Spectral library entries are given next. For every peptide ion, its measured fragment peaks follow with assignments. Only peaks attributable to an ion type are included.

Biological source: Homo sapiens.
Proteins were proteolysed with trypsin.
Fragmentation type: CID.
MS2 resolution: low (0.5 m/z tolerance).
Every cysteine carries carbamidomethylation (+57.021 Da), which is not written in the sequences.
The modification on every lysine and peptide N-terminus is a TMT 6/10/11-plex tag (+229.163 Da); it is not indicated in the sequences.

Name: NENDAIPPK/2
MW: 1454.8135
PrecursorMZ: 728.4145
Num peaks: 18
376.21 363 y1
377.09 50 y1 iso1
473.13 125 b2 or y2
552.24 52 y3-H2O
570.28 999 y3
571.26 140 y3 iso1
587.41 44 b3
683.35 52 y4
702.25 344 b4
703.30 62 b4 iso1
719.63 214 p-H2O²⁺
754.51 161 y5
773.37 300 b5
858.29 95 a6
869.47 40 y6
886.37 919 b6
887.46 108 b6 iso1
983.35 40 b7
How sure: 99%

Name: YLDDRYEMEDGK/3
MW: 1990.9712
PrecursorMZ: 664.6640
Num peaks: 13
376.24 84 y1
433.26 539 y2
434.29 70 y2 iso1
548.21 119 y3
592.97 169 b7²⁺
621.28 776 b3
622.26 170 b3 iso1
628.89 345 y8²⁺
686.40 999 y9²⁺
722.85 95 b9²⁺
736.29 189 b4
780.40 507 b10²⁺
808.51 189 y5
How sure: 99%

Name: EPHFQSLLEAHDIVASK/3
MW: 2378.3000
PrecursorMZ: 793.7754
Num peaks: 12
376.23 914 y1
463.31 434 y2
534.19 480 y3
633.21 566 y4
691.36 999 b10²⁺
740.14 996 b4
746.37 441 y5
760.32 402 b11²⁺
817.69 738 b12²⁺
923.68 455 b14²⁺
1002.86 489 b16²⁺
1011.45 522 y16²⁺
How sure: 99%

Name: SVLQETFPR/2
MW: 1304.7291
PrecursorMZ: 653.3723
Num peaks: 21
255.12 205 y2-NH3
272.20 106 y2
289.16 87 a1
317.18 241 b1
388.22 86 a2
402.11 101 y3-NH3
416.26 257 b2
520.16 999 y4
521.06 129 y4 iso1
529.32 245 b3
644.48 567 p-H2O²⁺
657.23 147 b4
758.34 118 a5
777.17 168 y6
786.49 829 b5
869.32 128 b6-H2O
887.36 305 b6
890.38 281 y7
989.38 251 y8
1016.44 173 b7-H2O
1034.57 380 b7
How sure: 99%